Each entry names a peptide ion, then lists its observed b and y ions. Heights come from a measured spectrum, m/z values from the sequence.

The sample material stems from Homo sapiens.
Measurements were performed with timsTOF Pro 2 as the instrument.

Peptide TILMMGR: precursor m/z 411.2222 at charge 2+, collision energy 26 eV
m/z: 215.139, height: 5, ann: b2+
m/z: 232.140, height: 6, ann: y2+
m/z: 328.223, height: 4, ann: b3+
m/z: 363.181, height: 14, ann: y3+
m/z: 494.221, height: 36, ann: y4+
m/z: 590.304, height: 4, ann: b5+
m/z: 607.305, height: 100, ann: y5+
m/z: 720.390, height: 7, ann: y6+

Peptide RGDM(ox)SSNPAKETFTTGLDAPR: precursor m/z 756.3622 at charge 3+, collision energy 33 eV
m/z: 343.209, height: 34, ann: y3+
m/z: 595.267, height: 100, ann: b11++
m/z: 604.301, height: 91, ann: y11++
m/z: 628.341, height: 97, ann: y6+
m/z: 719.325, height: 35, ann: b13++
m/z: 729.389, height: 15, ann: y7+
m/z: 764.299, height: 14, ann: b7+
m/z: 830.437, height: 54, ann: y8+
m/z: 998.457, height: 84, ann: b19++
m/z: 1060.484, height: 62, ann: b10+
m/z: 1078.553, height: 51, ann: y10+
m/z: 1207.595, height: 15, ann: y11+
m/z: 1335.690, height: 34, ann: y12+

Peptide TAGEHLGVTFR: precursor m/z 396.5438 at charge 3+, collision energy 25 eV
m/z: 290.166, height: 17, ann: y5++
m/z: 305.153, height: 31, ann: b6++
m/z: 322.187, height: 20, ann: y2+
m/z: 383.198, height: 28, ann: b8++
m/z: 415.238, height: 29, ann: y7++
m/z: 423.235, height: 11, ann: y3+
m/z: 479.759, height: 31, ann: y8++
m/z: 496.215, height: 20, ann: b5+
m/z: 508.270, height: 24, ann: y9++
m/z: 522.303, height: 31, ann: y4+
m/z: 543.788, height: 37, ann: y10++
m/z: 579.325, height: 100, ann: y5+
m/z: 666.321, height: 31, ann: b7+
m/z: 692.409, height: 49, ann: y6+
m/z: 829.468, height: 18, ann: y7+
m/z: 958.510, height: 16, ann: y8+
m/z: 1015.532, height: 16, ann: y9+

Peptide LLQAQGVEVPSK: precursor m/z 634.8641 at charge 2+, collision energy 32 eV
m/z: 227.175, height: 34, ann: b2+
m/z: 331.198, height: 100, ann: y3+
m/z: 355.234, height: 41, ann: b3+
m/z: 426.271, height: 58, ann: b4+
m/z: 430.266, height: 30, ann: y4+
m/z: 554.330, height: 66, ann: b5+
m/z: 559.309, height: 33, ann: y5+
m/z: 611.351, height: 10, ann: b6+
m/z: 658.377, height: 18, ann: y6+
m/z: 710.420, height: 20, ann: b7+
m/z: 715.398, height: 91, ann: y7+
m/z: 839.462, height: 23, ann: b8+
m/z: 843.457, height: 55, ann: y8+
m/z: 914.494, height: 82, ann: y9+
m/z: 938.531, height: 47, ann: b9+
m/z: 1042.553, height: 51, ann: y10+
m/z: 1155.637, height: 22, ann: y11+

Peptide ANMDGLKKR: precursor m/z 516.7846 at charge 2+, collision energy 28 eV
m/z: 303.214, height: 83, ann: y2+
m/z: 431.309, height: 76, ann: y3+
m/z: 544.393, height: 100, ann: y4+
m/z: 601.414, height: 85, ann: y5+
m/z: 602.260, height: 59, ann: b6+
m/z: 716.441, height: 99, ann: y6+
m/z: 847.482, height: 70, ann: y7+
m/z: 858.450, height: 15, ann: b8+

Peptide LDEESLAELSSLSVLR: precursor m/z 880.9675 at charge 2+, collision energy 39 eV
m/z: 229.118, height: 63, ann: b2+
m/z: 358.161, height: 36, ann: b3+
m/z: 474.303, height: 56, ann: y4+
m/z: 487.203, height: 100, ann: b4+
m/z: 574.235, height: 58, ann: b5+
m/z: 587.388, height: 90, ann: y5+
m/z: 674.420, height: 49, ann: y6+
m/z: 687.320, height: 63, ann: b6+
m/z: 758.357, height: 23, ann: b7+
m/z: 761.452, height: 67, ann: y7+
m/z: 887.399, height: 23, ann: b8+
m/z: 1003.578, height: 53, ann: y9+
m/z: 1074.615, height: 25, ann: y10+
m/z: 1274.731, height: 13, ann: y12+

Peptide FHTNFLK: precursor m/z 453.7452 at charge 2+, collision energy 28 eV
m/z: 260.197, height: 90, ann: y2+
m/z: 285.135, height: 48, ann: b2+
m/z: 386.182, height: 46, ann: b3+
m/z: 407.265, height: 77, ann: y3+
m/z: 500.225, height: 40, ann: b4+
m/z: 622.356, height: 100, ann: y5+
m/z: 647.294, height: 39, ann: b5+
m/z: 759.415, height: 73, ann: y6+
m/z: 760.378, height: 24, ann: b6+

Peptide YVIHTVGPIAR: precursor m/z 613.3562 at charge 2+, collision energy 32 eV
m/z: 263.139, height: 37, ann: b2+
m/z: 376.223, height: 19, ann: b3+
m/z: 456.293, height: 6, ann: y4+
m/z: 513.282, height: 37, ann: b4+
m/z: 513.314, height: 43, ann: y5+
m/z: 612.383, height: 80, ann: y6+
m/z: 614.330, height: 31, ann: b5+
m/z: 713.398, height: 23, ann: b6+
m/z: 713.430, height: 100, ann: y7+
m/z: 770.420, height: 44, ann: b7+
m/z: 850.489, height: 68, ann: y8+
m/z: 963.573, height: 25, ann: y9+

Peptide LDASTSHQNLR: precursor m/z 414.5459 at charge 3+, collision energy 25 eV
m/z: 229.118, height: 29, ann: b2+
m/z: 288.203, height: 34, ann: y2+
m/z: 334.185, height: 33, ann: y5++
m/z: 377.701, height: 35, ann: y6++
m/z: 402.246, height: 56, ann: y3+
m/z: 428.225, height: 44, ann: y7++
m/z: 471.741, height: 55, ann: y8++
m/z: 507.260, height: 33, ann: y9++
m/z: 530.305, height: 41, ann: y4+
m/z: 564.773, height: 100, ann: y10++
m/z: 667.363, height: 33, ann: y5+
m/z: 712.326, height: 18, ann: b7+
m/z: 754.395, height: 60, ann: y6+
m/z: 855.443, height: 23, ann: y7+
m/z: 942.475, height: 36, ann: y8+
m/z: 954.428, height: 14, ann: b9+

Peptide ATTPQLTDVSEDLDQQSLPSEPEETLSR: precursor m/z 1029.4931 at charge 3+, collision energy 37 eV
m/z: 262.151, height: 26, ann: y2+
m/z: 375.235, height: 36, ann: y3+
m/z: 416.214, height: 46, ann: y7++
m/z: 572.778, height: 100, ann: y10++
m/z: 605.325, height: 26, ann: y5+
m/z: 612.335, height: 10, ann: b6+
m/z: 629.320, height: 29, ann: y11++
m/z: 672.836, height: 35, ann: y12++
m/z: 713.383, height: 10, ann: b7+
m/z: 734.368, height: 19, ann: y6+
m/z: 828.410, height: 23, ann: b8+
m/z: 831.421, height: 54, ann: y7+
m/z: 858.408, height: 10, ann: y15++
m/z: 927.478, height: 19, ann: b9+
m/z: 960.463, height: 8, ann: y8+
m/z: 972.463, height: 8, ann: y17++
m/z: 1014.510, height: 11, ann: b10+
m/z: 1036.985, height: 21, ann: y18++
m/z: 1047.495, height: 14, ann: y9+
m/z: 1080.501, height: 22, ann: y19++
m/z: 1130.035, height: 23, ann: y20++
m/z: 1143.553, height: 17, ann: b11+
m/z: 1144.548, height: 41, ann: y10+
m/z: 1187.548, height: 15, ann: y21++
m/z: 1257.632, height: 28, ann: y11+
m/z: 1294.614, height: 23, ann: y23++
m/z: 1344.664, height: 13, ann: y12+
m/z: 1407.170, height: 18, ann: y25++
m/z: 1614.749, height: 17, ann: b15+

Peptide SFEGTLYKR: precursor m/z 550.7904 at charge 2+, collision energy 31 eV
m/z: 364.150, height: 38, ann: b3+
m/z: 466.277, height: 100, ann: y3+
m/z: 579.361, height: 56, ann: y4+
m/z: 680.409, height: 54, ann: y5+
m/z: 737.430, height: 72, ann: y6+
m/z: 866.473, height: 62, ann: y7+
m/z: 926.462, height: 49, ann: b8+

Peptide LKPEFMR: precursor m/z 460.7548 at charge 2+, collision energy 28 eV
m/z: 242.186, height: 32, ann: b2+
m/z: 453.228, height: 33, ann: y3+
m/z: 582.270, height: 17, ann: y4+
m/z: 679.323, height: 100, ann: y5+
m/z: 807.418, height: 11, ann: y6+

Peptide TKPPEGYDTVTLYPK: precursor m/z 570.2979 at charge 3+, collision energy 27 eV
m/z: 244.166, height: 42, ann: y2+
m/z: 407.229, height: 51, ann: y3+
m/z: 495.232, height: 82, ann: b9++
m/z: 520.313, height: 42, ann: y4+
m/z: 544.767, height: 42, ann: b10++
m/z: 553.298, height: 47, ann: b5+
m/z: 621.361, height: 100, ann: y5+
m/z: 720.429, height: 20, ann: y6+
m/z: 740.372, height: 71, ann: y13++
m/z: 773.383, height: 26, ann: b7+
m/z: 781.891, height: 42, ann: b14++
m/z: 804.419, height: 55, ann: y14++
m/z: 821.477, height: 54, ann: y7+
m/z: 888.410, height: 23, ann: b8+
m/z: 936.504, height: 18, ann: y8+
m/z: 989.457, height: 30, ann: b9+
m/z: 1088.526, height: 22, ann: b10+
m/z: 1302.658, height: 18, ann: b12+

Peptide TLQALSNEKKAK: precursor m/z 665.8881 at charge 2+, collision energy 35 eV
m/z: 414.235, height: 92, ann: b4+
m/z: 527.319, height: 41, ann: b5+
m/z: 717.425, height: 55, ann: y6+
m/z: 804.457, height: 100, ann: y7+
m/z: 857.436, height: 49, ann: b8+
m/z: 917.541, height: 69, ann: y8+
m/z: 988.579, height: 47, ann: y9+
m/z: 1113.626, height: 53, ann: b10+
m/z: 1116.637, height: 32, ann: y10+
m/z: 1184.663, height: 28, ann: b11+